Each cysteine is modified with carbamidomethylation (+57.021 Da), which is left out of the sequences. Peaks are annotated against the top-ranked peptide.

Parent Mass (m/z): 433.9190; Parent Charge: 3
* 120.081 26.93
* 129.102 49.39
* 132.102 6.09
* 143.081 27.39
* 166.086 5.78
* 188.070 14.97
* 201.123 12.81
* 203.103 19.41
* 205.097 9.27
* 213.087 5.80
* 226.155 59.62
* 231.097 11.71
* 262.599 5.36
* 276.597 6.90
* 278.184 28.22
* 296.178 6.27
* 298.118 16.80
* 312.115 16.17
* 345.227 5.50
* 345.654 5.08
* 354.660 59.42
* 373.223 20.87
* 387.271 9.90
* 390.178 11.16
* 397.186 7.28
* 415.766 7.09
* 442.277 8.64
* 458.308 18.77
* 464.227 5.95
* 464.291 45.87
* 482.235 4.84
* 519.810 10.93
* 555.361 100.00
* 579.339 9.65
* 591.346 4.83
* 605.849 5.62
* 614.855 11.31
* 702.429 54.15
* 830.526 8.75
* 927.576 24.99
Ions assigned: 132.102 is y1, 387.271 is y3, 458.308 is y4, 555.361 is y5, 278.184 is y5++, 702.429 is y6, 830.526 is y7, 415.766 is y7++, 927.576 is y8, 464.291 is y8++, 579.339 is y10++, 614.855 is y11++, 143.081 is b2, 519.810 is y9-H2O++, 605.849 is y11-H2O++, 203.103 is internal TE-CO, 213.087 is internal TE-H2O, 226.155 is internal PK, 231.097 is internal TE, 373.223 is internal PKF, 120.081 is imm(F)
Interpretation: AATEPKFPAVRL
Confidence: 99%
Modified residues: none
Molecular formula: C60H98N16O16
Calculated mass: 1298.7347 Da
Error: +0.4 ppm
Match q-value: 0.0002
Source protein: 5-cytosine rRNA methyltransferase NSUN4 (NSUN4, Q96CB9)
Location: 32-43
Organism: Homo sapiens
Measured neutral mass: 1298.735 Da

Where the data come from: The sample was obtained from Homo sapiens. Conditions of this sample: strain: HEK 293T; extract: chymotrypsin digest. Proteolytic enzyme: chymotrypsin. Fragmentation: HCD; instrument: Q Exactive.